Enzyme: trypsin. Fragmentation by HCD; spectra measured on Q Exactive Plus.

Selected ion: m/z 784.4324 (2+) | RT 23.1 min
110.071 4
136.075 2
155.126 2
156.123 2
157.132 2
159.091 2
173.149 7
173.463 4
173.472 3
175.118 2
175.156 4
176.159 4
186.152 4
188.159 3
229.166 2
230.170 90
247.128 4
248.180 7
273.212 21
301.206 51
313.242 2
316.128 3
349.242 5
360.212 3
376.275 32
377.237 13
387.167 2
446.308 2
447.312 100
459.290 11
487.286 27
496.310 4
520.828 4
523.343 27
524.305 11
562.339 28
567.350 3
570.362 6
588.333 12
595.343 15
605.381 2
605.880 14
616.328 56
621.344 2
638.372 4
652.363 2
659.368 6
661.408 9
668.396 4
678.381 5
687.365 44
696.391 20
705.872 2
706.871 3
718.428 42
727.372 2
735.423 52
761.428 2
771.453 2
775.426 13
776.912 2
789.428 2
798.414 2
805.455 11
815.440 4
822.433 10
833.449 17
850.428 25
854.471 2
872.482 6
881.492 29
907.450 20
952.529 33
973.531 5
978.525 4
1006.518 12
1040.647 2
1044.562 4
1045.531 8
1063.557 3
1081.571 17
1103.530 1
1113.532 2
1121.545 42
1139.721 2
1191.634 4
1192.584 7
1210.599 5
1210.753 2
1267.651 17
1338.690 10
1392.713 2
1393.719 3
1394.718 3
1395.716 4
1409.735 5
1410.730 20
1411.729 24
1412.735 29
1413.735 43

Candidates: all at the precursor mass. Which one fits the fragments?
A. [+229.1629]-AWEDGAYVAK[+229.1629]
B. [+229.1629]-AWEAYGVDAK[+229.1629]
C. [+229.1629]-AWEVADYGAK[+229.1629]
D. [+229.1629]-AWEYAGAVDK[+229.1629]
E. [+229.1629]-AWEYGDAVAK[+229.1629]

B, peptide [+229.1629]-AWEAYGVDAK[+229.1629]. Looking at matched b and y ions, we get 10 for A, 18 for B, 10 for C, 12 for D and 10 for E.

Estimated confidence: good
Fragment assignments:
- imm(Y), 136.08
- imm(W), 159.09
- intact tag, 230.17
- a1, 273.21
- b1, 301.21
- internal-WE, 316.13
- y1, 376.28
- internal-WEA, 387.17
- y2, 447.31
- a2, 459.29
- b2, 487.29
- y3, 562.34
- a3, 588.33
- b3, 616.33
- a4, 659.37
- y4, 661.41
- b4, 687.37
- y5, 718.43
- precursor-H2O 2+, 775.43
- a5, 822.43
- b5, 850.43
- y6, 881.49
- b6, 907.45
- y7, 952.53
- a7, 978.53
- b7, 1006.52
- y8-H2O, 1063.56
- y8, 1081.57
- b8-H2O, 1103.53
- b8, 1121.55
- b9, 1192.58
- y9, 1267.65